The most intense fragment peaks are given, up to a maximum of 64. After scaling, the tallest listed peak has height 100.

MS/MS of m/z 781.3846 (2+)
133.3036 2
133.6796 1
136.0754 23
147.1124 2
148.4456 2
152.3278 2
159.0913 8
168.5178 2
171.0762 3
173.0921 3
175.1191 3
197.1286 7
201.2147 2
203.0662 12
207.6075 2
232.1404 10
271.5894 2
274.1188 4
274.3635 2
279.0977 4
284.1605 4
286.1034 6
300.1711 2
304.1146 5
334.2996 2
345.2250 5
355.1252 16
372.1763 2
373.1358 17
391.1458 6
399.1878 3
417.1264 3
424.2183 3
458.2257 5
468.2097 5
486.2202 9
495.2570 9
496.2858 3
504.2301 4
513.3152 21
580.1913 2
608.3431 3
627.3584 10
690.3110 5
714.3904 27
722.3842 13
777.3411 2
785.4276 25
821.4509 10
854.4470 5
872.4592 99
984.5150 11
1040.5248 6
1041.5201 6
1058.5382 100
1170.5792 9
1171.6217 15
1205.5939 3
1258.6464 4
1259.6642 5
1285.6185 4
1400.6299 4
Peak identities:
175.1191 y1
232.1404 y2
345.2250 y3
513.3152 y5
627.3584 y6
714.3904 y7
785.4276 y8
872.4592 y9
1058.5382 y10
1171.6217 y11
1258.6464 y12
203.0662 b2
304.1146 b3
391.1458 b4
504.2301 b5
690.3110 b6
777.3411 b7
496.2858 y5-NH3
854.4470 y9-H2O
1040.5248 y10-H2O
1041.5201 y10-NH3
286.1034 b3-H2O
373.1358 b4-H2O
486.2202 b5-H2O
274.1188 int(WS)
300.1711 int(LW)
159.0913 W immonium
Possible sequences:
  SN(deam)TSLWSASNPALGR, 98%
Mods: deamidation on N2
Elemental formula: C66H104N20O24
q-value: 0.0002
Protein match: Uncharacterized protein (Fjoh_0601, A5FMD1)
Taxon: Flavobacterium johnsoniae
Precursor neutral mass: 1560.755 Da
Order not shown by the fragments: S1-N2, P11-A12

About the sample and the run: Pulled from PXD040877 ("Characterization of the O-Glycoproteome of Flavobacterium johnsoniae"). The sample is from Flavobacterium johnsoniae UW101. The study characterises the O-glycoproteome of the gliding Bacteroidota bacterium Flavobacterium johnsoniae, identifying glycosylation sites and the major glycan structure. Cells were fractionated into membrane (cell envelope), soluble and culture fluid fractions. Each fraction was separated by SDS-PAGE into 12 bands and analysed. Sample details: strain: UW101; extract: SDS-PAGE gel bands, trypsin digest. Enzyme used for proteolysis: trypsin. What were the spectra measured on? Orbitrap Fusion Lumos.